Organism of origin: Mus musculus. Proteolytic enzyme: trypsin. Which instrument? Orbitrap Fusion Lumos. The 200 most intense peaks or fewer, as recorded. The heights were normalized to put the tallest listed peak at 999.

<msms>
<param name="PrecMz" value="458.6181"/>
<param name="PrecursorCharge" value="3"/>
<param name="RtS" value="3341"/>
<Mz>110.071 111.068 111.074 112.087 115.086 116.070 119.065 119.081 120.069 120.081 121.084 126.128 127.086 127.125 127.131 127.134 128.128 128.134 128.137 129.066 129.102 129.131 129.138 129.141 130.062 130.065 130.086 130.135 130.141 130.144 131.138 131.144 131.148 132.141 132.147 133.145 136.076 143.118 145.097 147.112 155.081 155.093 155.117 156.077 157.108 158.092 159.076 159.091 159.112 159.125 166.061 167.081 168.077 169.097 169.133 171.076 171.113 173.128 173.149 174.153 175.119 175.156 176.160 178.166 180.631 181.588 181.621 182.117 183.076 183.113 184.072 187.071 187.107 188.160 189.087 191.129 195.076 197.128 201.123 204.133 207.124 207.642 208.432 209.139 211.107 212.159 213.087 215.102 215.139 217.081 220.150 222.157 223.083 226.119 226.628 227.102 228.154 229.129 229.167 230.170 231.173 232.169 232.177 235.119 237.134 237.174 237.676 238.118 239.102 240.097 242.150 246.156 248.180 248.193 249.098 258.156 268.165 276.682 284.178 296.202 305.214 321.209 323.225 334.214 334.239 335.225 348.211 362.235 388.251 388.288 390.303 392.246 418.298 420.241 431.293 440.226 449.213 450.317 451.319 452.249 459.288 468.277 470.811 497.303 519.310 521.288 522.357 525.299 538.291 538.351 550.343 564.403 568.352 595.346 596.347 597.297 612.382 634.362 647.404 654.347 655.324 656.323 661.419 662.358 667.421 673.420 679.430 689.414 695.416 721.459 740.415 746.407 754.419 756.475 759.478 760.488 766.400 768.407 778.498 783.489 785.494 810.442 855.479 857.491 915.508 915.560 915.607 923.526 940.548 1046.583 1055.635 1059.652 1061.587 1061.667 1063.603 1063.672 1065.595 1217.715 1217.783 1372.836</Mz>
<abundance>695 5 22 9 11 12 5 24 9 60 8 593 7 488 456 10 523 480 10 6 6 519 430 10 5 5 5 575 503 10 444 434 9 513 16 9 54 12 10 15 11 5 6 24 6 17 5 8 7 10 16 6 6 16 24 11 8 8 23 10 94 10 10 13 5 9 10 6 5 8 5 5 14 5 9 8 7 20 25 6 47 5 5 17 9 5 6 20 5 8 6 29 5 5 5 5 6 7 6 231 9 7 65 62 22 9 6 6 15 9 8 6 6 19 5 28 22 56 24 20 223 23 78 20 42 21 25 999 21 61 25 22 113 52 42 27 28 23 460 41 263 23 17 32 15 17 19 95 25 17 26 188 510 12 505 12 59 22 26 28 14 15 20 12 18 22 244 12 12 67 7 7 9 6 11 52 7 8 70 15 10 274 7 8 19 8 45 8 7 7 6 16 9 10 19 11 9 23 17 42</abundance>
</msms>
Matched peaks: 451.319 y1 | 564.403 y2 | 679.430 y3 | 778.498 y4 | 915.560 y5 | 362.235 b1 | 596.347 b3 | 695.416 b4 | 348.211 b4^2 | 810.442 b5 | 923.526 b6 | 661.419 y3-H2O | 760.488 y4-H2O | 334.239 a1 | 431.293 a2 | 568.352 a3 | 667.421 a4 | 187.107 internal-VD-CO | 207.124 internal-PH-CO | 209.139 internal-HV-CO | 215.102 internal-VD | 235.119 internal-PH | 237.134 internal-HV | 449.213 internal-PHVD | 110.071 immonium H | 305.214 tag ion | 126.128 reporter ion | 127.125 reporter ion | 127.131 reporter ion | 127.134 reporter ion | 128.128 reporter ion | 128.134 reporter ion | 128.137 reporter ion | 129.131 reporter ion | 129.138 reporter ion | 129.141 reporter ion | 130.135 reporter ion | 130.141 reporter ion | 130.144 reporter ion | 131.138 reporter ion | 131.144 reporter ion | 131.148 reporter ion | 132.141 reporter ion | 132.147 reporter ion | 133.145 reporter ion | 111.074 immonium H+i
Plausible peptides:
  (tmtpro)-GPHVDLK(tmtpro) 0.99
Molecular formula: C50[13C]14H106N12[15N]4O16
Calculated mass: 1372.8324 Da
Explained intensity: 77%
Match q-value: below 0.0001
Protein match: AHNAK nucleoprotein 2 (Ahnak2, A0A7N9VR94)
Species: Mus musculus
Measured neutral mass: 1372.832 Da